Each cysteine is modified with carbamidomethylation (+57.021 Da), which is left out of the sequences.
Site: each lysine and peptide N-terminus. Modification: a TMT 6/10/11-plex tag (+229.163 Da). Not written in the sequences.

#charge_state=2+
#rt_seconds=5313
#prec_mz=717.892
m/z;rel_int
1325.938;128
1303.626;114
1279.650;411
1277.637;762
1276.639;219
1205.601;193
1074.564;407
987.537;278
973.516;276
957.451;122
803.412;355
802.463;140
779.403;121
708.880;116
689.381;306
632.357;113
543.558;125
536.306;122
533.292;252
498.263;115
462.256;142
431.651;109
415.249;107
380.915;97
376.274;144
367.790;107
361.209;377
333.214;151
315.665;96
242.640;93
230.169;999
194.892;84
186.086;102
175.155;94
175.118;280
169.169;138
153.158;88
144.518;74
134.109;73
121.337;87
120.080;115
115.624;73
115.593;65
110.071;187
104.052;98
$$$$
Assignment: MTAVGLGQMAAR
Conf.: firm
Other contenders: none
Calculated mass: 1433.7686 Da; Matched intensity: 50%; Bond coverage: 8 of 11; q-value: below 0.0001; Neutral mass: 1433.769 Da; Stretches of unproven order: G7-Q8, M9-A11
Annotation: 175.118 (y1 +R), 803.412 (y8), 973.516 (y10 +AV), 1074.564 (y11 +T), 361.209 (b1 +M), 462.256 (b2 +T), 533.292 (b3 +A), 632.357 (b4 +V), 689.381 (b5 +G), 802.463 (b6 +L), 987.537 (b8 +GQ), 333.214 (a1), 708.880 (p-H2O++), 104.052 (imm M), 230.169 (whole tag)

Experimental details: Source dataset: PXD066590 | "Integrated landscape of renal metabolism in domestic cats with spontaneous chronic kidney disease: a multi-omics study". Source species: Felis catus. Experimental condition: material: kidney cortex. Digestion protease: trypsin. MS instrument: Orbitrap Fusion Lumos.